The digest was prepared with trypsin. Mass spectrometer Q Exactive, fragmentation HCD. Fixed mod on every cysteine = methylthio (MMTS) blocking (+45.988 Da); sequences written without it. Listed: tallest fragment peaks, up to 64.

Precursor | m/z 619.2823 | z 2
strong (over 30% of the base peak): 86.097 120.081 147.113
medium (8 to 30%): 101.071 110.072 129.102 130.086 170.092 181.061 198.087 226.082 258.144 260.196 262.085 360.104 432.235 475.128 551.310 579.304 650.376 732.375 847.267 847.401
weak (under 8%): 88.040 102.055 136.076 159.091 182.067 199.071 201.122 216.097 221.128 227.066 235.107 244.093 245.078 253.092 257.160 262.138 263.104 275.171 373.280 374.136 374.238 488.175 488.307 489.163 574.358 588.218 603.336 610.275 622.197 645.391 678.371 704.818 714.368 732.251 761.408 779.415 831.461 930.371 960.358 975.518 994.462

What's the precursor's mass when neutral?
The neutral mass is 1236.550 Da, from (m/z − 1.00728) × 2.

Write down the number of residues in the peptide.
The peptide has 10 residues.

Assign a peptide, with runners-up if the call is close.
QDFDEDDILK
Match probability: 0.99
Other contenders: none

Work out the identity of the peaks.
86.10 (imm L/I) | 88.04 (imm D) | 101.07 (a1) | 102.06 (imm E) | 120.08 (imm F) | 129.10 (y1-H2O) | 130.09 (y1-NH3) | 147.11 (y1) | 216.10 (a2) | 226.08 (b2-H2O) | 227.07 (b2-NH3) | 235.11 (internal DF-CO) | 244.09 (b2) | 245.08 (internal DE) | 260.20 (y2) | 263.10 (internal DF) | 360.10 (internal DED) | 373.28 (y3) | 374.14 (b3-NH3) | 475.13 (internal DEDD) | 488.18 (b4-H2O) | 488.31 (y4) | 489.16 (b4-NH3) | 603.34 (y5) | 610.28 (parent-H2O 2+) | 714.37 (y6-H2O) | 732.25 (b6-H2O) | 732.38 (y6) | 847.27 (b7-H2O) | 847.40 (y7) | 960.36 (b8-H2O) | 994.46 (y8)

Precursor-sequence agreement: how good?
The calculated m/z is 619.2828, so the error is -0.8 ppm.

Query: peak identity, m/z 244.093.
The ion b2 accounts for m/z 244.093: the first 2 residues (QD), charge 1+.

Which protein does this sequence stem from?
Eukaryotic translation initiation factor 5B (EIF5B, O60841), residues 51 to 60.